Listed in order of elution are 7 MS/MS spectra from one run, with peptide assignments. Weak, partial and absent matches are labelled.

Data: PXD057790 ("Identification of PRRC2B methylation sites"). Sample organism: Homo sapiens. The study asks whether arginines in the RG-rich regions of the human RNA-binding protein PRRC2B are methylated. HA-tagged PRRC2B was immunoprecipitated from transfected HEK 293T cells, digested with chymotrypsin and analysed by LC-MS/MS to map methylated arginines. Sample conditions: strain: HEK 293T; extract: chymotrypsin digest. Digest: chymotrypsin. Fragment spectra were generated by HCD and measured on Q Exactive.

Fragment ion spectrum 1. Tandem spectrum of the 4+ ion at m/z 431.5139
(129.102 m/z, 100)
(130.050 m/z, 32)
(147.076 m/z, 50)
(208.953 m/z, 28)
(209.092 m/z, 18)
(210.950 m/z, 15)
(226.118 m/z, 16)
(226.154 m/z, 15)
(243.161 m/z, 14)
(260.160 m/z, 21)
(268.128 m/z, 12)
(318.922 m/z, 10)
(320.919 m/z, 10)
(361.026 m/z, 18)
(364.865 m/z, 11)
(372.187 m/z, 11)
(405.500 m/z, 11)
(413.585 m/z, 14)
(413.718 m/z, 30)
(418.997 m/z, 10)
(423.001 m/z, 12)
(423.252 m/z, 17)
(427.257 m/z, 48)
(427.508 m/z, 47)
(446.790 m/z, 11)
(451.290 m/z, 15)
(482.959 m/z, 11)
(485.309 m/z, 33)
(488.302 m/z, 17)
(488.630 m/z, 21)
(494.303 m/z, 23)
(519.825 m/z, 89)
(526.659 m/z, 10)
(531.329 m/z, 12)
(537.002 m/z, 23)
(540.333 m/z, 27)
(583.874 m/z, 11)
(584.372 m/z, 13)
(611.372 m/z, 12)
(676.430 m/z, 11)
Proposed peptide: NKEGKKPRTKAPKIQ
Estimated confidence: confident, 99%
Mass error: +0.0 ppm; Share of listed intensity explained: 56%; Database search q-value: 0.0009
Ion assignments: 130.05 y1-NH3+, 147.08 y1+, 226.12 b2-NH3+, 226.15 KP internal, 243.16 y4++, 260.16 y2+, 372.19 b3+, 413.59 b11+++, 427.26 precursor-NH3++++, 427.51 precursor-NH3++++ isotope, 451.29 y12+++, 485.31 y4+, 488.63 b13+++, 494.30 y13+++, 519.83 y9++, 537.00 y14+++, 583.87 y10++, 584.37 y10++ isotope, 676.43 y12++

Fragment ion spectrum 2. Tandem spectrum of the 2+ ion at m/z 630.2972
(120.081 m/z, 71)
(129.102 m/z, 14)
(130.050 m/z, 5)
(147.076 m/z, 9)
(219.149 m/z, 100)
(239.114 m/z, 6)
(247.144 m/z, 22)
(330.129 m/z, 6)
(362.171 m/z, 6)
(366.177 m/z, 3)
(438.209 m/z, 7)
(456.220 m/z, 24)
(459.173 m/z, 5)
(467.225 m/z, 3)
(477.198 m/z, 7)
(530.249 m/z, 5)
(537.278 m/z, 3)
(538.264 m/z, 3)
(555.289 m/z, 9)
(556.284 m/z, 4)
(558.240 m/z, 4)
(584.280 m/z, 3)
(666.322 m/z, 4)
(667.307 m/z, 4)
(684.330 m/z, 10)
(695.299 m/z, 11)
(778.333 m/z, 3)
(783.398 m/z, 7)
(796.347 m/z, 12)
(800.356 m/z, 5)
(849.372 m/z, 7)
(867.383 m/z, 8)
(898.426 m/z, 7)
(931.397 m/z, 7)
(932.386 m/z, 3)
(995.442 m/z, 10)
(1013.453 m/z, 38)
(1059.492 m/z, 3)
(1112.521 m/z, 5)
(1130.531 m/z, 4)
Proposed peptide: FVDDVEVHTAQ
Estimated confidence: confident, 99%
Mass error: -2.5 ppm; Share of listed intensity explained: 80%; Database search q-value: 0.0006
Ion assignments: 120.08 imm F, 130.05 y1-NH3+, 147.08 y1+, 219.15 a2+, 239.11 HT internal, 247.14 b2+, 330.13 VDD internal, 362.17 b3+, 366.18 EVH internal, 438.21 y4-H2O+, 456.22 y4+, 459.17 DDVE internal, 467.23 EVHT internal, 477.20 b4+, 537.28 y5-H2O+, 538.26 y5-NH3+, 555.29 y5+, 666.32 y6-H2O+, 667.31 y6-NH3+, 684.33 y6+, 783.40 y7+, 898.43 y8+, 995.44 y9-H2O+, 1013.45 y9+, 1112.52 y10+

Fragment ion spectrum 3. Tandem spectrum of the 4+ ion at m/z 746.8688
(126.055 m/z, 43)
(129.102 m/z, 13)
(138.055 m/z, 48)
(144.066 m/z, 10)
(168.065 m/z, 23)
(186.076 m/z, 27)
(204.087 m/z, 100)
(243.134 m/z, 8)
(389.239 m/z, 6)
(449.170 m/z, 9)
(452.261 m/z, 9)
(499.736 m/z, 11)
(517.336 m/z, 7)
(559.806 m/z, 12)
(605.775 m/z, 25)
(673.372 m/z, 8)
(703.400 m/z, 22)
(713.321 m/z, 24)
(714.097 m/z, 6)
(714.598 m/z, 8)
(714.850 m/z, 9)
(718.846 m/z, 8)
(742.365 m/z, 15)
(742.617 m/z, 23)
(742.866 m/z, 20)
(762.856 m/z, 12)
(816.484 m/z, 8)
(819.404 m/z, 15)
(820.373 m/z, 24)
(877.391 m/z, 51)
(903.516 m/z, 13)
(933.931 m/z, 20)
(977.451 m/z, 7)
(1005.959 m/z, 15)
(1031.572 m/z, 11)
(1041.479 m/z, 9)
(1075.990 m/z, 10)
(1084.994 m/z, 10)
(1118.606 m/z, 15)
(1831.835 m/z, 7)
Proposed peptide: ERREGPGSEPDSQVDGGLSGASLGEKKEL
Estimated confidence: confident, 99%
Mass error: -0.7 ppm; Share of listed intensity explained: 55%; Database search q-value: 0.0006
Ion assignments: 243.13 y2-H2O+, 389.24 y3+, 452.26 y8++, 499.74 b9++, 517.34 y4+, 559.81 y11++, 605.78 b11++, 673.37 y14++, 703.40 y6+, 713.32 b13++, 742.37 precursor-H2O++++, 742.62 precursor-NH3++++, 742.87 precursor-NH3++++ isotope, 762.86 b14++, 816.48 y7+, 820.37 b15++, 877.39 b17++, 903.52 y8+, 933.93 b18++, 977.45 b19++, 1005.96 b20++, 1031.57 y10+, 1041.48 b21++, 1075.99 b22-H2O++, 1084.99 b22++, 1118.61 y11+

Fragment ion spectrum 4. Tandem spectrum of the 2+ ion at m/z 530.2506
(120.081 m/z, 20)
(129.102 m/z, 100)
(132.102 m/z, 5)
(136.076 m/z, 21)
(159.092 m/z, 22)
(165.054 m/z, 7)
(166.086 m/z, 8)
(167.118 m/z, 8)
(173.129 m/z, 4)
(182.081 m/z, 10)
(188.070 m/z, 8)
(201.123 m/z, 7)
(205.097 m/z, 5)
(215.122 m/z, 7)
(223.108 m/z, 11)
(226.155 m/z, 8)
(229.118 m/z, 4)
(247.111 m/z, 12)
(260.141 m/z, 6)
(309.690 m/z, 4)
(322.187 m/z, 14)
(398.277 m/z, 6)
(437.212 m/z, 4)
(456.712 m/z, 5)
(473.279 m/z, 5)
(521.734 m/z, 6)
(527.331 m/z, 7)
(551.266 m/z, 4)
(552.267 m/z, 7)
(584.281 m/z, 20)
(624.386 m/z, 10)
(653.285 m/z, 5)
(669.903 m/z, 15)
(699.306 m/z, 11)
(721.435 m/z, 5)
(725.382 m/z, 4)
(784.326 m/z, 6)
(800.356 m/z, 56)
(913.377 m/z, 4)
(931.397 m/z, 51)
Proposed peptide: KMTDFDRF
Estimated confidence: confident, 99%
Mass error: +1.1 ppm; Share of listed intensity explained: 38%; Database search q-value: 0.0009
Ion assignments: 120.08 imm F, 166.09 y1+, 260.14 b2+, 322.19 y2+, 437.21 y3+, 521.73 precursor-NH3++, 584.28 y4+, 699.31 y5+, 800.36 y6+, 913.38 y7-H2O+, 931.40 y7+

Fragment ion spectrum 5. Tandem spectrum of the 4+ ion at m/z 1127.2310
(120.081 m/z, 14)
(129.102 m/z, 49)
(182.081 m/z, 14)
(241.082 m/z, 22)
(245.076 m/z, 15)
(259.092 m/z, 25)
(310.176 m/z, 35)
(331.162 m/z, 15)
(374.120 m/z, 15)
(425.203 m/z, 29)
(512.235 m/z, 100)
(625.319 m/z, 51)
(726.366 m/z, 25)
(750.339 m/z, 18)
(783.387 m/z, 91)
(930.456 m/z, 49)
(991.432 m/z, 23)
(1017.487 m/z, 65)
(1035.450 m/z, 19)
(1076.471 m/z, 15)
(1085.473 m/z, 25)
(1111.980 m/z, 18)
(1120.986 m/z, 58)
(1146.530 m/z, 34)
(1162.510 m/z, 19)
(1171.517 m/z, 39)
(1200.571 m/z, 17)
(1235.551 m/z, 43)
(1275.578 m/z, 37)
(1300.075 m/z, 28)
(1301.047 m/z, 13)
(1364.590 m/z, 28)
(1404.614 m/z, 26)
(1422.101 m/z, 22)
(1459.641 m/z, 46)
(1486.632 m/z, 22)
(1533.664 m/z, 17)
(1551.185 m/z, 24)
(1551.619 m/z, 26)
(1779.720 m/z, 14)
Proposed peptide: AKAC(+57.02)ELC(+57.02)PEEEPDDQDAPDEHESPPPEDAPLYPHSPGSQY with an M+2 precursor
Estimated confidence: possible, 60%
Also possible: anything else, possible, 40%
Ion assignments: 182.08 y1+, 1035.45 y9+, 1300.08 y24-H2O++, 1422.10 y26-NH3++

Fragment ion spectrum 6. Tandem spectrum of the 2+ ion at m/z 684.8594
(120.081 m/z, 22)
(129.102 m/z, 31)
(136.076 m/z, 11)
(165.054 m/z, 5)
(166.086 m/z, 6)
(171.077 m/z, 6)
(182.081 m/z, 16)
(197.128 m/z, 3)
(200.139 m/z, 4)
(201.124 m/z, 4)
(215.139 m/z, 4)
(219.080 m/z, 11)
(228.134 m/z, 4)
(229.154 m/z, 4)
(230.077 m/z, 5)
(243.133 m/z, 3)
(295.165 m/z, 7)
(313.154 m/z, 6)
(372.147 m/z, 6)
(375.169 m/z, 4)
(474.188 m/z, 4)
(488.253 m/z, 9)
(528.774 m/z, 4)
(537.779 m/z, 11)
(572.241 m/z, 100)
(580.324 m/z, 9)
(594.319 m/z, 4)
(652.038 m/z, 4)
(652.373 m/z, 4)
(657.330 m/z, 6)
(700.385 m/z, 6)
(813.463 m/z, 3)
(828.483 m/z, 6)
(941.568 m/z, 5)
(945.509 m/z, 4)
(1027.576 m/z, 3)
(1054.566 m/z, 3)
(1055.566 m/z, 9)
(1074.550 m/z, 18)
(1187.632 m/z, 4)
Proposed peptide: DMKIKSLEEIY
Estimated confidence: confident, 99%
Mass error: +2.6 ppm; Share of listed intensity explained: 27%; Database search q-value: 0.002
Ion assignments: 136.08 imm Y, 182.08 y1+, 219.08 a2+, 295.17 y2+, 375.17 b3+, 488.25 b4+, 528.77 b9-H2O++, 537.78 b9++, 594.32 b10++, 945.51 b8+, 1074.55 b9+, 1187.63 b10+

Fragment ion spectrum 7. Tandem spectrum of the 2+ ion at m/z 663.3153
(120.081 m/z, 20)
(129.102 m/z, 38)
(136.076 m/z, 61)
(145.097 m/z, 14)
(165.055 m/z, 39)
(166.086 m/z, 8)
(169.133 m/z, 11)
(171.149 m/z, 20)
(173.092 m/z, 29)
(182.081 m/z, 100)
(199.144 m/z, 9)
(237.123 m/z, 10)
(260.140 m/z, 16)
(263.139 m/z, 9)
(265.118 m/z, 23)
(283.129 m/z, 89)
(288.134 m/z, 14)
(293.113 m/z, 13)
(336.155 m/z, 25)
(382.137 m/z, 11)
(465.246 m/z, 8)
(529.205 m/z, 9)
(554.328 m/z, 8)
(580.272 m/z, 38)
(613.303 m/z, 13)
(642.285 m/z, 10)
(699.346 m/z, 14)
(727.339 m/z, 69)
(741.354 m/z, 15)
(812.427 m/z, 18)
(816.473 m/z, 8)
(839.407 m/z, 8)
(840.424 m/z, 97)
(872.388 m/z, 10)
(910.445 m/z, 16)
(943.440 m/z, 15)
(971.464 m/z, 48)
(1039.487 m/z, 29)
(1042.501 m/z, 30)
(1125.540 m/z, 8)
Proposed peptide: VVEHDFIMATY with an M+1 precursor
Estimated confidence: confident, 99%
Share of listed intensity explained: 72%; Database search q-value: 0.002
Ion assignments: 120.08 imm F, 136.08 imm Y, 145.10 AT-CO internal, 171.15 a2+, 173.09 AT internal, 182.08 y1+, 199.14 b2+, 265.12 y2-H2O+, 283.13 y2+, 336.16 y3-H2O+, 382.14 EHD internal, 465.25 b4+, 529.21 EHDF internal, 580.27 b5+, 699.35 a6+, 727.34 b6+, 812.43 a7+, 840.42 b7+, 971.46 b8+, 1042.50 b9+, 1125.54 b10-H2O+